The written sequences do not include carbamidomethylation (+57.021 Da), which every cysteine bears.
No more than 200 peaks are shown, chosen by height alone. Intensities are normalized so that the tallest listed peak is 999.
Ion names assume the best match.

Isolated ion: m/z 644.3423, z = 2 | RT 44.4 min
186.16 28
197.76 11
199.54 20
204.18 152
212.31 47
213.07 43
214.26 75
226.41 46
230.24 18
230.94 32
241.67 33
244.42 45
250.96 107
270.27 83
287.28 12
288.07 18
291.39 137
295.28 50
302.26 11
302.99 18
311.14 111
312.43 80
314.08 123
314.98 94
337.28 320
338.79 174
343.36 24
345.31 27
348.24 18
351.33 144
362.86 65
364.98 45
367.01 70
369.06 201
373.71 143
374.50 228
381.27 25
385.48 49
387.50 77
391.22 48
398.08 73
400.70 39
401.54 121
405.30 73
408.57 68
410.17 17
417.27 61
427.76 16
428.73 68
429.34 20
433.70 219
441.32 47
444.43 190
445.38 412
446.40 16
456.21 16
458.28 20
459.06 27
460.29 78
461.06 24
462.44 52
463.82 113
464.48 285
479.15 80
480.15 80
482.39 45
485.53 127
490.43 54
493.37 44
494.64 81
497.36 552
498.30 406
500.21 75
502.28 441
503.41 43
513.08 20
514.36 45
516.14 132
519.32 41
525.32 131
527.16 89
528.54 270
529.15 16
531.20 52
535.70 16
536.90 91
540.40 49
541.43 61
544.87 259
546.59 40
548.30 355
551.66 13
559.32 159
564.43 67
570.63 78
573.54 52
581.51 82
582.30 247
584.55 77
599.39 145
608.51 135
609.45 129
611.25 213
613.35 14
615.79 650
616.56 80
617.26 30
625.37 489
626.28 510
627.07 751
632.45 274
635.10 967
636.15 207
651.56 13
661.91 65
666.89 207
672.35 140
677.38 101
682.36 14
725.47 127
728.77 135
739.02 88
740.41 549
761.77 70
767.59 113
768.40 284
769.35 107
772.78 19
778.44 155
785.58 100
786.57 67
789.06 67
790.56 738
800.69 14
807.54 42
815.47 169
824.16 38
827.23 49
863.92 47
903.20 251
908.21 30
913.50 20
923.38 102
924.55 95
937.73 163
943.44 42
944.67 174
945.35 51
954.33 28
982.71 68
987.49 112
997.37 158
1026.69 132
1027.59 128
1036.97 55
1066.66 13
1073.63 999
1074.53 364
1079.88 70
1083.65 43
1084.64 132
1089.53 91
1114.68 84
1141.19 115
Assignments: 548.30 y(6), 677.38 y(7), 790.56 y(8), 314.08 b(3), 611.25 b(6), 740.41 b(7), 997.37 b(10), 635.10 precursor-H2O(2+)
Ranked matches:
  [-17.0265]-QTTAIIESVAGSK | good, 95%
Elemental formula: C55H94N14O21 | Precursor mass error: -1.4 ppm | Bond coverage: 5 of 12 | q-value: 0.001 | Observed mass: 1286.670 Da

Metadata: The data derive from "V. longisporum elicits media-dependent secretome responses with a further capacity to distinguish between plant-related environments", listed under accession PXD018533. The sample originates from Verticillium longisporum. Supernatant proteins precipitated with TCA/acetone, separated by 12% SDS-PAGE, lanes cut into ten slices, in-gel trypsin digestion; C18 PepMap nano-LC with LTQ Velos Pro MS/MS; Proteome Discoverer Sequest/Mascot search, spectral counting. Experimental condition: strain: Vl43; material: culture supernatant (exoproteome); medium: simulated xylem medium; time: 4 days in test medium after 4 days pre-culture. Protein digestion was performed with trypsin. Instrument and fragmentation method: LTQ Orbitrap Velos, CID. Fragment m/z values are accurate only to about 0.5.